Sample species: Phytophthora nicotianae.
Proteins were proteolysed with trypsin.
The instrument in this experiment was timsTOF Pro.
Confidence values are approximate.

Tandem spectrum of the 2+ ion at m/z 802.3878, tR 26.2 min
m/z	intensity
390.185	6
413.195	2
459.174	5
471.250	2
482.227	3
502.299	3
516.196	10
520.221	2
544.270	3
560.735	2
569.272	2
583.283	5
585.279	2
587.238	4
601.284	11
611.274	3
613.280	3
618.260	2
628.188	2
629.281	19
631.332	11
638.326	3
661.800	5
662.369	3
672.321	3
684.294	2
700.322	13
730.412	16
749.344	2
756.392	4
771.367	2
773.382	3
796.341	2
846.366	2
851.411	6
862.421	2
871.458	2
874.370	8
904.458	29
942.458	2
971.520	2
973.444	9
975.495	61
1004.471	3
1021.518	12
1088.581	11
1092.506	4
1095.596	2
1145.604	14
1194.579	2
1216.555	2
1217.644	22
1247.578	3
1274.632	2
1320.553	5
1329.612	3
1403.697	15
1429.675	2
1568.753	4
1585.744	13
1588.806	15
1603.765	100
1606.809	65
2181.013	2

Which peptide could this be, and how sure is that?
AEEEGIAC(+71.04)VENIAGK
Assignment confidence: fairly high
Lower-ranked matches: none

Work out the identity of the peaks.
502.299 is y5, 730.412 is y7 +VE, 904.458 is y8 +C(+71.04), 975.495 is y9 +A, 1088.581 is y10 +I, 1145.604 is y11 +G, 1274.632 is y12 +E, 1403.697 is y13 +E, 459.174 is b4, 516.196 is b5 +G, 629.281 is b6 +I, 700.322 is b7 +A, 874.370 is b8 +C(+71.04), 973.444 is b9 +V, 1329.612 is b12 +ENI, 611.274 is b6-H2O, 601.284 is a6, 672.321 is a7, 846.366 is a8, 1603.765 is prec